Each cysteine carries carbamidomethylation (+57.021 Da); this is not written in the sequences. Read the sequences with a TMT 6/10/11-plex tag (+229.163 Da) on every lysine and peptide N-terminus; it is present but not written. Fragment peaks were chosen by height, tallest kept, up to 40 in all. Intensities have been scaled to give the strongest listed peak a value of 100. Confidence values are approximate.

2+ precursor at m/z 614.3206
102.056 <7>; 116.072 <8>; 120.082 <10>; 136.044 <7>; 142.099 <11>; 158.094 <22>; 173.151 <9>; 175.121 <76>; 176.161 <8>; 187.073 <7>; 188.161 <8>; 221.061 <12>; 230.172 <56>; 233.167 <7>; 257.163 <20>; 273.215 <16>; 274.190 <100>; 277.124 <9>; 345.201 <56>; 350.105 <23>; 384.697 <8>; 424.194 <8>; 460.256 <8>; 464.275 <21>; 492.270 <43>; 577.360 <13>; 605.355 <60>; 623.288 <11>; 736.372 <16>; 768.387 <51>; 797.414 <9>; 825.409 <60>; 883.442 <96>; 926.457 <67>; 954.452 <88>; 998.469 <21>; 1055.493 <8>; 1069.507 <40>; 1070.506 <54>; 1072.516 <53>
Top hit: DFLM[Dioxidation]GEVR (90%)
Modifications: dioxidation on M4
Precursor mass error: +8.0 ppm
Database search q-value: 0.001
From protein: Pyruvate:ferredoxin oxidoreductase (Dhaf_0054, B8FY18)
Species: Desulfitobacterium hafniense
Precursor neutral mass: 1226.627 Da
Order taken from the database: none
Peak assignments: immonium E = 102.056, immonium F = 120.082, y1-NH3 = 158.094, y1 = 175.121, GE internal = 187.073, M[Dioxidation]G internal = 221.061, intact tag = 230.172, y2-NH3 = 257.163, y2 = 274.190, LM[Dioxidation] internal = 277.124, b1 = 345.201, M[Dioxidation]GE internal = 350.105, FLM[Dioxidation] internal = 424.194, y4 = 460.256, a2 = 464.275, b2 = 492.270, a3 = 577.360, b3 = 605.355, y5 = 623.288, y6 = 736.372, b4 = 768.387, a5 = 797.414, b5 = 825.409, y7 = 883.442, a6 = 926.457, b6 = 954.452

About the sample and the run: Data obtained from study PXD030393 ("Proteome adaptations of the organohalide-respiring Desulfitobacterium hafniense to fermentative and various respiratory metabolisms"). Sample from Desulfitobacterium hafniense DCB-2. Sample details: strain: DCB-2; material: cells; extract: OFF-Gel peptide fraction; fraction: 01. Proteins were cut into peptides with trypsin. The measurements used Orbitrap Fusion Lumos as the mass spectrometer and HCD for fragmentation.